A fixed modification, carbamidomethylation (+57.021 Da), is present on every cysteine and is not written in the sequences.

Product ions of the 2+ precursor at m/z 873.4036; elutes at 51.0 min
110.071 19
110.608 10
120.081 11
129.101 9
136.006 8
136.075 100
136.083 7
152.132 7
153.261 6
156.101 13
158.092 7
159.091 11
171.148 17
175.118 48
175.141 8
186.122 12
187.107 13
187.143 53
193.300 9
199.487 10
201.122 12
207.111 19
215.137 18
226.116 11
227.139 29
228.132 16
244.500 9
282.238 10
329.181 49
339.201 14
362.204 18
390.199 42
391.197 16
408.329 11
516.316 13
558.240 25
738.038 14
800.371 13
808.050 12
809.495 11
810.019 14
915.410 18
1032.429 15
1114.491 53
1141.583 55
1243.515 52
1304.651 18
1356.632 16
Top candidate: (+42.01)-IAYLEAENLEMHDR
Conf.: 99%
Mods: acetylation on the N-terminus; Elemental formula: C75H116N20O26S; Calculated mass: 1744.8090 Da; Precursor mass error: -9.4 ppm; Cleavages seen: 8 of 13; Order not fixed by the main ion series: A6-N8, L9-E10, M11-D13
Peak labels: imm. H = 110.07; imm. Y = 136.08; b1 = 156.10; y1-NH3 = 158.09; y1 = 175.12; b2 = 227.14; int. NL = 228.13; a3 = 362.20; b3 = 390.20; y4 = 558.24; y6 = 800.37; y9 = 1114.49; y10 = 1243.52; y11 = 1356.63

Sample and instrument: organism=Homo sapiens. Proteolysis was carried out with trypsin. Note that fragmentation was by HCD.